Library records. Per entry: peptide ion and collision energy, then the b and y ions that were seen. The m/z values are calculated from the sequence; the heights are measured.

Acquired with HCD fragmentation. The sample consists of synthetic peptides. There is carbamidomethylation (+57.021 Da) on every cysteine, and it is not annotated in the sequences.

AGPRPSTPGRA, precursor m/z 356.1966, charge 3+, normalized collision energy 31
685.363  19.0 y7,
667.352  5.0 b7,
588.310  3.0 y6,
566.305  13.0 b6,
501.278  3.0 y5,
498.273  52.0 y10++,
489.267  2.0 b10++,
469.762  57.0 y9++,
421.236  5.0 y8++,
400.230  100.0 y4,
382.220  10.0 b4,
343.185  1.0 y7++,
334.180  1.0 b7++,
303.178  21.0 y3,
240.140  3.0 b5++,
200.619  30.0 y4++,
191.614  2.0 b4++,
129.066  16.0 b2

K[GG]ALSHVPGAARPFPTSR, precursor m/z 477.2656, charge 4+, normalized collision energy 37
832.455  1.0 y16++,
796.936  1.0 y15++,
750.426  1.0 b6,
740.394  3.0 y14++,
704.373  13.0 y6,
696.878  2.0 y13++,
651.357  9.0 b5,
628.349  7.0 y12++,
607.320  1.0 y5,
578.815  100.0 y11++,
530.288  28.0 y10++,
514.298  4.0 b4,
501.778  4.0 y9++,
466.259  1.0 y8++,
460.251  4.0 y4,
427.266  2.0 b3,
386.212  8.0 y11+++,
326.182  5.0 b5++,
314.182  2.0 b2,
175.119  6.0 y1

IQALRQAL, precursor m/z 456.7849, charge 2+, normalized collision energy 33
799.478  33.0 y7,
781.468  4.0 b7,
710.431  2.0 b6,
671.420  100.0 y6,
600.383  13.0 y5,
582.372  2.0 b5,
487.299  7.0 y4,
391.238  18.0 b7++,
313.187  5.0 b3,
242.150  15.0 b2,
203.139  2.0 y2,
132.102  8.0 y1

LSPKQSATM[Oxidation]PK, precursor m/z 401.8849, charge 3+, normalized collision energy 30
906.471  20.0 y8,
778.376  80.0 y7,
650.318  68.0 y6,
563.286  19.0 y5,
545.782  50.0 y10++,
502.266  100.0 y9++,
492.249  31.0 y4,
453.739  65.0 y8++,
391.201  11.0 y3,
244.166  75.0 y2,
201.123  68.0 b2,
147.113  30.0 y1

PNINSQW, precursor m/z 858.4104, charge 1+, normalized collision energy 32
654.321  11.0 b6,
534.231  4.0 y4,
526.262  16.0 b5,
439.230  29.0 b4,
420.188  4.0 y3,
333.156  9.0 y2,
325.187  47.0 b3,
212.103  100.0 b2

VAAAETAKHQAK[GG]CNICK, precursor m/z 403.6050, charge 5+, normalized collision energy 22
786.890  7.0 y12++,
736.366  3.0 y11++,
700.848  2.0 y10++,
694.301  4.0 y5,
636.800  2.0 y9++,
615.302  37.0 y15+++,
591.623  100.0 y14+++,
568.271  23.0 y8++,
567.943  34.0 y13+++,
543.277  2.0 b6,
534.270  3.0 y4,
532.263  3.0 b14+++,
524.929  22.0 y12+++,
504.242  7.0 y7++,
491.247  9.0 y11+++,
468.723  3.0 y6++,
467.568  4.0 y10+++,
440.238  2.0 b9++,
420.228  10.0 y3,
379.183  1.0 y8+++,
313.187  2.0 b4,
307.143  23.0 y2,
293.828  1.0 b9+++,
242.150  5.0 b3,
210.617  2.0 y3++,
171.113  21.0 b2,
147.113  6.0 y1